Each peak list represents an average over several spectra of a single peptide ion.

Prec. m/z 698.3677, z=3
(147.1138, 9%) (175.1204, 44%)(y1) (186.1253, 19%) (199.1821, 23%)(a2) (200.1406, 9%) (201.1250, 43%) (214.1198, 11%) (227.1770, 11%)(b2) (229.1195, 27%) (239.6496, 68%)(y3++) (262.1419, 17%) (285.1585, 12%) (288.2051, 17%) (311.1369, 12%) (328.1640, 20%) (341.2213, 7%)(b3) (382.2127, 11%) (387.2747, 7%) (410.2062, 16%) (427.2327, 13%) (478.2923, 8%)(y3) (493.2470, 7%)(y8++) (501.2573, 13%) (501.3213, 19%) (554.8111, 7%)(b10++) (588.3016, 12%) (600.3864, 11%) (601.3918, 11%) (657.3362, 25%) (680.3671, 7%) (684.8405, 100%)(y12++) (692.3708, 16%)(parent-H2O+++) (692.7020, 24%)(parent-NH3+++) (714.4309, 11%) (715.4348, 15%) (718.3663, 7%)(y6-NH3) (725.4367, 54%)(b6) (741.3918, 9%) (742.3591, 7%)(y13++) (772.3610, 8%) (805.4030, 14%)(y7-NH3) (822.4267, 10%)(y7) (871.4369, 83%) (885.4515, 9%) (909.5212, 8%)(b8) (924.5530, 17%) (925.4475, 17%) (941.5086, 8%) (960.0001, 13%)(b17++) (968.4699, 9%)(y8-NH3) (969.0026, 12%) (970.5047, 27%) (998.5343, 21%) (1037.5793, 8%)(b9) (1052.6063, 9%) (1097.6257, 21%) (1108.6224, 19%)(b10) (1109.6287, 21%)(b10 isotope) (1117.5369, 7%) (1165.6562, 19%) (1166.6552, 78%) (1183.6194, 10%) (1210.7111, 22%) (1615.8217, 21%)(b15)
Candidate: LLNIRDPSQAYSAADFRR
Match confidence: 99%
Competing matches: none
Mods: none | Explained intensity: 41%

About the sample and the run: The biological material was derived from Escherichia coli. For these spectra the fragmentation method was HCD.